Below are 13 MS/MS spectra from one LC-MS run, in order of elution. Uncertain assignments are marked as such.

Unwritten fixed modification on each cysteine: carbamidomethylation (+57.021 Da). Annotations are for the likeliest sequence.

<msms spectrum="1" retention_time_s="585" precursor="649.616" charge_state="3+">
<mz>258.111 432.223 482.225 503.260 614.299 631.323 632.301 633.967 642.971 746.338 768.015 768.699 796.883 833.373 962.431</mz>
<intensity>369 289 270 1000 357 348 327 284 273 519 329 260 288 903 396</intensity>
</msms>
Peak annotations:
258.111	internal-QE
432.223	y3
482.225	b4-17
503.260	y4
614.299	y5-17
631.323	y5
746.338	y6
833.373	y7
962.431	y8
Ranking:
1. QLQEEGGDQESDQAQER (0.90)
Chemical formula: C75H119N25O36
Intensity explained: 72%
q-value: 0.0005
Measured neutral mass: 1945.826 Da

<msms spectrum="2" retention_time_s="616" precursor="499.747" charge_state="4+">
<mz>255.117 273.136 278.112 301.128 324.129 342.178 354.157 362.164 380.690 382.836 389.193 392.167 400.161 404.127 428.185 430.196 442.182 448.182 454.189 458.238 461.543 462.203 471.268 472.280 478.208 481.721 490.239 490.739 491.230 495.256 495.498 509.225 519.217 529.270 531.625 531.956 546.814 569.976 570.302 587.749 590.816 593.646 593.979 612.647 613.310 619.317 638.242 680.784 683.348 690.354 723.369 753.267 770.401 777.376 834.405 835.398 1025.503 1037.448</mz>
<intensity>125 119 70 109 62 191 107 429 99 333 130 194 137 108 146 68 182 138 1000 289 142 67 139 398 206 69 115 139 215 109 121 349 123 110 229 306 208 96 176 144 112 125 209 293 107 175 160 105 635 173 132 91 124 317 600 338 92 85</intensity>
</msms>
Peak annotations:
342.178	y6(2+)
400.161	b7-18(2+)
404.127	b4
458.238	y4
495.498	parent-17(4+)
531.625	y14(3+)
531.956	y14(3+) M+1
546.814	y10(2+)
593.646	y16(3+)
593.979	y16(3+) M+1
612.647	y17(3+)
683.348	y6
Ranking:
1. CGADQRESPALKPQPEGR (0.90)
Chemical formula: C81H134N28O29S
Intensity explained: 25%
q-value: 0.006
Measured neutral mass: 1994.959 Da

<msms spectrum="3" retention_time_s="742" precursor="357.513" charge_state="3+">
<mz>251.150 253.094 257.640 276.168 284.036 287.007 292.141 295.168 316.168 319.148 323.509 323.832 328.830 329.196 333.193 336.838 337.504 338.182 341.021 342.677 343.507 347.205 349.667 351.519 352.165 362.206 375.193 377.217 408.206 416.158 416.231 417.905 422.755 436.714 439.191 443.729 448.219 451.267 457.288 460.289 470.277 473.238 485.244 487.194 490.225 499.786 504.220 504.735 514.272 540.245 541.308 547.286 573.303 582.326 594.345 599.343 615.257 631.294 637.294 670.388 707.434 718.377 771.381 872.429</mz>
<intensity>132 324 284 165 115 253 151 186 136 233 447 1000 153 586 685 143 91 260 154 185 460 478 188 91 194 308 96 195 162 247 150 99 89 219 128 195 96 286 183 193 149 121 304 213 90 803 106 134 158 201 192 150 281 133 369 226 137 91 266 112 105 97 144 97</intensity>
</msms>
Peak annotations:
316.168	y2-17
323.832	y8(3+)
333.193	y2
342.677	y5(2+)
436.714	y7(2+)
448.219	y3
485.244	y8(2+)
547.286	y4
771.381	y6
872.429	y7
Ranking:
1. TPTSHVDWK (0.90)
Chemical formula: C48H71N13O15
Intensity explained: 21%
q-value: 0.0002
Measured neutral mass: 1069.517 Da
Probably mixed in: IGIM[Oxidation]PGHIHKPGR (4+), giving y3 329.196, y4 457.288, y5 594.345, y6 707.434

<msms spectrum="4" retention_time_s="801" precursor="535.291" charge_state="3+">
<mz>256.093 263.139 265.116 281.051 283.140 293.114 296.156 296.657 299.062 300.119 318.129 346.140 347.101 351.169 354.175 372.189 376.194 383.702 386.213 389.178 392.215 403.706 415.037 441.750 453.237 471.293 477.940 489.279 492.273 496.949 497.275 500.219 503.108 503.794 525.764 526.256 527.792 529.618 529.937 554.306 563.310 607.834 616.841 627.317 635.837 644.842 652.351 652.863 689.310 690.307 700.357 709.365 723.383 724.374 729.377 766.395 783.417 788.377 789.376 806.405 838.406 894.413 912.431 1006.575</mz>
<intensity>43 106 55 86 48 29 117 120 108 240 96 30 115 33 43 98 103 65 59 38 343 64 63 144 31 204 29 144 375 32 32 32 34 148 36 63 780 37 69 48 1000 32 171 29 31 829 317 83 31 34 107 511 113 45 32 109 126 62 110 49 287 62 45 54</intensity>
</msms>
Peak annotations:
283.140	b3-18
354.175	b4-18
372.189	b4
477.940	y13(3+)
496.949	y14(3+)
503.794	y9(2+)
529.618	parent-17(3+)
607.834	y11-18(2+)
616.841	y11(2+)
652.351	y12(2+)
729.377	b14(2+)
1006.575	y9
Ranking:
1. DGKAPEPGALRDHLK (0.90)
Chemical formula: C69H114N22O22
Intensity explained: 12%
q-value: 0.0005
Measured neutral mass: 1602.851 Da
Probably mixed in: ACDAYLSGGR (2+), giving b3 347.101, y4 376.194, y5 489.279, y7 723.383, y8 838.406

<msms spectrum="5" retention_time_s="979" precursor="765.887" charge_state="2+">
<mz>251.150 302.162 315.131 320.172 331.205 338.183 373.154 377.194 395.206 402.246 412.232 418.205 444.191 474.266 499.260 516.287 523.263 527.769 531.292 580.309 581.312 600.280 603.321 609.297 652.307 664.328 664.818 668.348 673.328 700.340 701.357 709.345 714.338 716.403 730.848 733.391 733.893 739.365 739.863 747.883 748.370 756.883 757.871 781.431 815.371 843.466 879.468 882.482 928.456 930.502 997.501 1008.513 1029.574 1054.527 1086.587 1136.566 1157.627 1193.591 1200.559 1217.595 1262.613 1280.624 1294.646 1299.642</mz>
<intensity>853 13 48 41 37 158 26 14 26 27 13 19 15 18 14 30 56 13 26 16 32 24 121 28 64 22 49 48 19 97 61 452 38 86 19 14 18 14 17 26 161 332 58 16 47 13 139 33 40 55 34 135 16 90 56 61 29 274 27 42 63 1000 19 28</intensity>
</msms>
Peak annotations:
251.150	b2
315.131	internal-GQE
320.172	b3-18
331.205	y3
338.183	b3
377.194	b4-18
395.206	b4
402.246	y4
499.260	y5-17
516.287	y5
523.263	b5
603.321	y6
652.307	b6
700.340	y13-18(2+)
709.345	y13(2+)
716.403	y7
756.883	parent-18(2+)
815.371	b7
879.468	y8
928.456	b8
1008.513	y9
1136.566	y10
1193.591	y11
1200.559	b11
1262.613	y12-18
1280.624	y12
1299.642	b12
Ranking:
1. LHSGQEYLSNAVGR (0.99)
Chemical formula: C65H103N21O22
Intensity explained: 78%
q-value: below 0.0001
Measured neutral mass: 1529.759 Da

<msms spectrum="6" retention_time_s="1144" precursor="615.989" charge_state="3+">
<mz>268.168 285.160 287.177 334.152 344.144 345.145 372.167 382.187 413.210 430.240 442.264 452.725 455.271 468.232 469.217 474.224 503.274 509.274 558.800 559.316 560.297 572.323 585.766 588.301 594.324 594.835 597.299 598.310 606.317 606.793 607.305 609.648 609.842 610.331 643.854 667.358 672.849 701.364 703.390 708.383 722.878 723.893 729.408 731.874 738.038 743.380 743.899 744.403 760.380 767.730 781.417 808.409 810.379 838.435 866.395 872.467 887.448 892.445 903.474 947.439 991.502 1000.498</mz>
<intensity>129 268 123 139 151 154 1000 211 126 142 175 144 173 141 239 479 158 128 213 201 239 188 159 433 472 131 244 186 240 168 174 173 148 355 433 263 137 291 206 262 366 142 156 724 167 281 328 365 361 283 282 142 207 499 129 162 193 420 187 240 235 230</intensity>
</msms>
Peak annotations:
285.160	b3
430.240	y5-17
560.297	y12(2+)
609.842	y13(2+)
610.331	parent-17(3+)
667.358	y14(2+)
722.878	y15-18(2+)
731.874	y15(2+)
781.417	y16(2+)
838.435	y17(2+)
892.445	y10
991.502	y11
Ranking:
1. GLNVEDVKVGTGTEATAGK (0.90)
Chemical formula: C77H132N22O30
Intensity explained: 25%
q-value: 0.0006
Measured neutral mass: 1844.945 Da

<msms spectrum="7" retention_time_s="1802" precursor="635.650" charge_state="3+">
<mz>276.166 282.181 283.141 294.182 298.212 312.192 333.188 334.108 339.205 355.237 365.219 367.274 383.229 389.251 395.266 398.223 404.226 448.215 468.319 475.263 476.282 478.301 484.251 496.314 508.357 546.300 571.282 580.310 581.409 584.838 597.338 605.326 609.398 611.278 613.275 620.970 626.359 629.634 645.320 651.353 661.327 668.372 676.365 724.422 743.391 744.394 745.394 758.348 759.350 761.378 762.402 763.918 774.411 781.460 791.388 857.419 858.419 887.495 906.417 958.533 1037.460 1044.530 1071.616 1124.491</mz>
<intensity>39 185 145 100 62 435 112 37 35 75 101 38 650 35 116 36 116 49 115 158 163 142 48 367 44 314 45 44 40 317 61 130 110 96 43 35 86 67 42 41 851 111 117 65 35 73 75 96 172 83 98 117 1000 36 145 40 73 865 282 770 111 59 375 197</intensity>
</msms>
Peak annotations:
276.166	y2
389.251	y3
476.282	y4
484.251	b5
580.310	b6-17
597.338	b6
605.326	y5
651.353	b7-17
668.372	b7
676.365	y6
781.460	b8
791.388	y7
906.417	y8
1037.460	y9
1124.491	y10
Ranking:
1. AQGQVLAISMDDAESLTR (0.90)
Chemical formula: C78H133N23O30S
Intensity explained: 15%
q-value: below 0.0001
Measured neutral mass: 1903.928 Da

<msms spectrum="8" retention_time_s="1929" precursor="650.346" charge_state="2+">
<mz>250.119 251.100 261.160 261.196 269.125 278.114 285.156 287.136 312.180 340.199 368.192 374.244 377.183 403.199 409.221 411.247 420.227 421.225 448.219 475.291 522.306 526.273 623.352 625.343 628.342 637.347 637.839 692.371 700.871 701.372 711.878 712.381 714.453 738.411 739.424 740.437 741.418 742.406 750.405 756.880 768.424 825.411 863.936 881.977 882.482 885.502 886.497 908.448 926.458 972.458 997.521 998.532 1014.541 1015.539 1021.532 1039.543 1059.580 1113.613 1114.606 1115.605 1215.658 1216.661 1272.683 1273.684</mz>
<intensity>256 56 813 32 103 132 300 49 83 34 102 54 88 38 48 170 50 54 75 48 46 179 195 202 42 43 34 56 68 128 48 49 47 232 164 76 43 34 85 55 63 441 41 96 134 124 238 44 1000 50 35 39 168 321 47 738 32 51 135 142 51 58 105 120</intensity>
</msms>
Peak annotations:
261.160	b2
312.180	y5(2+)
374.244	b3
409.221	y3
475.291	b4
522.306	y4
623.352	y5
825.411	y7
908.448	y8-18
926.458	y8
1021.532	y9-18
1039.543	y9
Ranking:
1. FLITSDTIFSR (0.90)
Chemical formula: C60H94N14O18
Intensity explained: 41%
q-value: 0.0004
Measured neutral mass: 1298.677 Da

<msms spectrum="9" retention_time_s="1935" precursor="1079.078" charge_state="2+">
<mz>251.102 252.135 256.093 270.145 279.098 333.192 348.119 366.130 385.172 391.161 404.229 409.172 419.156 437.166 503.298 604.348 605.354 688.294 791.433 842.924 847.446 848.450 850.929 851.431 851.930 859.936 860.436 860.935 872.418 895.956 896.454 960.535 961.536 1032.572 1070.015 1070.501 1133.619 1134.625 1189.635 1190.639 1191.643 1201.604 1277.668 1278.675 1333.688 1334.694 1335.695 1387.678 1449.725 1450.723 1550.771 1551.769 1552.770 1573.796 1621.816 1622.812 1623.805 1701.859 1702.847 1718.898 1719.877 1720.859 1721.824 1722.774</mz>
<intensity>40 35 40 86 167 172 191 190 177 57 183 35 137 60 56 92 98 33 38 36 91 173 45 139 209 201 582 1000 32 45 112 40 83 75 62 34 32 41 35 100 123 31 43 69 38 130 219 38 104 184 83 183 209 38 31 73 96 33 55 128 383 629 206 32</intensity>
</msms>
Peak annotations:
1201.604	y12
1573.796	y16
Ranking:
1. GVAAALTGTTLVQLTSGSPADAR (0.60)
2. M[Oxidation]VHRLAPTPEAARAIVDHR with an M+1 precursor (0.10)
Different peptides fit this precursor.
Measured neutral mass: 2156.141 Da
Probably mixed in: YDSAPATDGSGTALGWTVAWK (2+), giving b2 279.098, y2 333.192, b3 366.130, y3 404.229, b4 437.166, y4 503.298, y5 604.348, y7 847.446, y8 960.535, y11 1189.635, y13 1333.688

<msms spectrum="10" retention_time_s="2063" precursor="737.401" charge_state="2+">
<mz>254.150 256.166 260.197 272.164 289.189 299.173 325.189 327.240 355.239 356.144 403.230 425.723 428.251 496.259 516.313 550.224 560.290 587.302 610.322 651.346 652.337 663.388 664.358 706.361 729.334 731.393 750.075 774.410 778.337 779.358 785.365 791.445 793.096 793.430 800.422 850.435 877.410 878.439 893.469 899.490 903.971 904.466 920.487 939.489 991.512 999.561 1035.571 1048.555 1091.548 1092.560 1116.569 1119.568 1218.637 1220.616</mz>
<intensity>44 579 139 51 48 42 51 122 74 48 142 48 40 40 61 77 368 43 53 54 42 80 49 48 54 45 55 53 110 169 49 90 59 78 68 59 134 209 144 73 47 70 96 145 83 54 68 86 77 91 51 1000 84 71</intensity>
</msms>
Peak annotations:
256.166	b3
356.144	internal-PEE
560.290	y9(2+)
651.346	y5
893.469	y7
1119.568	y9
1218.637	y10
Ranking:
1. VGVVPEELSLFER (0.90)
Chemical formula: C67H108N16O21
Intensity explained: 39%
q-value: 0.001
Measured neutral mass: 1472.787 Da

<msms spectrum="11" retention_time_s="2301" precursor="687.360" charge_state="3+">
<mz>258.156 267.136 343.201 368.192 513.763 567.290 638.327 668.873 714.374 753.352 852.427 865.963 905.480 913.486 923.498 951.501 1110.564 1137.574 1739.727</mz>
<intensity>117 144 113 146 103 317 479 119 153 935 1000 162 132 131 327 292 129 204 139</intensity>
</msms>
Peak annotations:
368.192	internal-PAAQ
567.290	y5
638.327	y6
753.352	y7
852.427	y8
905.480	b11-18
923.498	b11
951.501	y9
1137.574	y10
Ranking:
1. TLAPAAQAAGAWVVDASSAFR (0.90)
Chemical formula: C92H142N26O28
Intensity explained: 75%
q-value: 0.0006
Measured neutral mass: 2059.058 Da

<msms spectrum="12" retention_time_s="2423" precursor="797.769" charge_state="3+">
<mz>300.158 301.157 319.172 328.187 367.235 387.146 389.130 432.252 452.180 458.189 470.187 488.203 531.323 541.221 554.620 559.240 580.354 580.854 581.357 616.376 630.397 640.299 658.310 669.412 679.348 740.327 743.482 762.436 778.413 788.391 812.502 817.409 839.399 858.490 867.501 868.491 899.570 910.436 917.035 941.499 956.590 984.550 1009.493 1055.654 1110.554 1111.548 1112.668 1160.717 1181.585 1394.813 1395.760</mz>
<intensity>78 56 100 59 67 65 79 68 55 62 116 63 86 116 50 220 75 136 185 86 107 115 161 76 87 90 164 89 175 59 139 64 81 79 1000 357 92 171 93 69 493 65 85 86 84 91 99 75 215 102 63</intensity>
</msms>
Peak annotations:
300.158	internal-LEG
301.157	y3-18
319.172	y3
367.235	internal-VAVP
389.130	b4
432.252	y4
470.187	b5-18
488.203	b5
531.323	y5
541.221	b6-18
559.240	b6
630.397	y6
640.299	b7-18
658.310	b7
743.482	y7
762.436	y16(2+)
858.490	y18-18(2+)
867.501	y18(2+)
899.570	y9
917.035	y19(2+)
956.590	y10
1055.654	y11
1112.668	y12
1394.813	y15
Ranking:
1. DGDTVAVPLEGPQGVGGVLVVLGSR (0.99)
Chemical formula: C104H175N29O35
Intensity explained: 57%
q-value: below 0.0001
Measured neutral mass: 2390.285 Da

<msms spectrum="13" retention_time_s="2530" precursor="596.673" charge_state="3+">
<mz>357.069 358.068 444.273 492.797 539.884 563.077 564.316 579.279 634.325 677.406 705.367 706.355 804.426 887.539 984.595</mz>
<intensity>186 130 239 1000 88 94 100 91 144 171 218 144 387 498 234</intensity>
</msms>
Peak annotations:
444.273	y7(2+)
492.797	y8(2+)
564.316	y4
634.325	b6
677.406	y5
705.367	b7
804.426	b8
887.539	y7
984.595	y8
Ranking:
1. SFGKDVAVPPILEFLR (0.90)
Chemical formula: C85H134N20O22
Intensity explained: 80%
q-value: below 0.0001
Measured neutral mass: 1786.997 Da

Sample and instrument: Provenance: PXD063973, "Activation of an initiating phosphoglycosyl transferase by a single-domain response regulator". The sample material stems from Myxococcus xanthus DK 1622. Experimental condition: strain: DK1622 background; material: cells. The sample was digested using trypsin. The peptide ions were fragmented by HCD; the mass spectrometer was Orbitrap Exploris 480.